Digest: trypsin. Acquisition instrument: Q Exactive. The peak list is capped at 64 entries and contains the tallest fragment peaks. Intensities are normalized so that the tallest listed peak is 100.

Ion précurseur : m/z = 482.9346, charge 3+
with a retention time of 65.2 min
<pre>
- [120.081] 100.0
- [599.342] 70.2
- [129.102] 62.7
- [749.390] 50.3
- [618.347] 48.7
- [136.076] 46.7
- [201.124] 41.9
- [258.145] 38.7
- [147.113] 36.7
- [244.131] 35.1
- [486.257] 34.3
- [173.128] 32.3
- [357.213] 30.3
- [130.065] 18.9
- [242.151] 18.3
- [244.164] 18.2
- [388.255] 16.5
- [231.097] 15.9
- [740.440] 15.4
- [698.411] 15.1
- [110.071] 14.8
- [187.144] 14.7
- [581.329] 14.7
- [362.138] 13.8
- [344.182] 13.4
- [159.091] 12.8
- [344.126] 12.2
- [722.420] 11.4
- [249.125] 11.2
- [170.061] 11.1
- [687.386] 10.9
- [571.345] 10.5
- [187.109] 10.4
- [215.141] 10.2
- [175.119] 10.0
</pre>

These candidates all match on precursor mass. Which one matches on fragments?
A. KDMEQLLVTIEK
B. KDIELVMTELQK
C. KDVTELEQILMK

Option B: KDIELVMTELQK. Looking at matched b and y ions, we get 2 for A, 9 for B and 2 for C.

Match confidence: confident
Fragment assignments: 147.113 = y1 | 388.255 = y3 | 618.347 = y5 | 749.390 = y6 | 244.131 = b2 | 357.213 = b3 | 486.257 = b4 | 599.342 = b5 | 698.411 = b6 | 129.102 = y1-H2O | 258.145 = y2-NH3 | 581.329 = b5-H2O | 571.345 = a5 | 231.097 = internal-TE | 242.151 = internal-LQ | 344.126 = internal-MTE-H2O | 344.182 = internal-TEL | 362.138 = internal-MTE